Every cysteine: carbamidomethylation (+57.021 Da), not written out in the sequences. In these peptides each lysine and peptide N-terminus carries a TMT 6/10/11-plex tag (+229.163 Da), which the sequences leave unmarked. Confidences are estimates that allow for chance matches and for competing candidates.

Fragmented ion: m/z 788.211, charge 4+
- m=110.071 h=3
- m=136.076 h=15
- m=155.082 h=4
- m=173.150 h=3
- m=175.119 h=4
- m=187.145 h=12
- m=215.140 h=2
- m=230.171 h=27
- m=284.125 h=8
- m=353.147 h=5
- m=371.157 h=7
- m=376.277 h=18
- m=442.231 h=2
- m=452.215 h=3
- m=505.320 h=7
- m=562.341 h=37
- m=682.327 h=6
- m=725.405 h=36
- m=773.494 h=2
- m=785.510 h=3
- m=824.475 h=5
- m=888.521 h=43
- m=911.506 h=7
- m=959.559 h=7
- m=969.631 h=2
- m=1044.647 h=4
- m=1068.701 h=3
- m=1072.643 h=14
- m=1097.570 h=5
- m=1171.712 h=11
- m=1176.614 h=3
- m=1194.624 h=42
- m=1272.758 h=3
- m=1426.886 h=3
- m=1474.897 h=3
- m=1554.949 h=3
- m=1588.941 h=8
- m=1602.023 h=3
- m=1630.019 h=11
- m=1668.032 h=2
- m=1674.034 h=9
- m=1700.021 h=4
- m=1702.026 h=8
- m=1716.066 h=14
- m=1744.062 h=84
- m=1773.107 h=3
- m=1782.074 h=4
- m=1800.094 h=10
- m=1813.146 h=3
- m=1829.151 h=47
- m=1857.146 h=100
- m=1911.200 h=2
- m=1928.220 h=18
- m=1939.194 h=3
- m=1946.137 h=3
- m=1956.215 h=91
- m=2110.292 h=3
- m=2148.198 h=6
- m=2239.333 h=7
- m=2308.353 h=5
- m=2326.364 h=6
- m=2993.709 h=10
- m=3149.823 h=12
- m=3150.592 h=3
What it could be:
1. GKEDALVTKNLVPGESVYGEK | 99%
Modified residues: only the fixed ones
Molecular formula: C130[13C]16H241N29[15N]4O42
Intensity explained: 84%
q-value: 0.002
Residues the ladder does not order: G1-E3
Identified fragments:
136.08	imm Y
155.08	internal PG
230.17	intact tag
284.13	internal PGE
371.16	internal PGES
376.28	y(1)
505.32	y(2)
562.34	y(3)
725.41	y(4)
773.49	b(3)
824.48	y(5)
888.52	b(4)
911.51	y(6)
959.56	b(5)
1044.65	a(6)
1072.64	b(6)
1097.57	y(8)
1171.71	b(7)
1176.61	y(9)-H2O
1194.62	y(9)
1272.76	b(8)
1602.02	a(9)
1630.02	b(9)
1716.07	a(10)
1744.06	b(10)
1829.15	a(11)
1857.15	b(11)
1928.22	a(12)
1939.19	b(12)-NH3
1956.22	b(12)
2110.29	b(14)
2239.33	b(15)
2308.35	b(16)-H2O
2326.36	b(16)
3149.82	parent

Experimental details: Origin (species): Homo sapiens. Experimental condition: strain: iPSC line with NKX2-1 GFP and SFTPC tdTomato reporters; material: iPSC-derived alveolar epithelial type 2 cells; genotype: doxycycline-inducible KRAS G12D in AAVS1; extract: whole proteome; tmt mix: doxycycline vs vehicle. Proteolytic enzyme: trypsin. Which instrument? Q Exactive HF-X. Note that fragments of known charge are reported as if singly charged.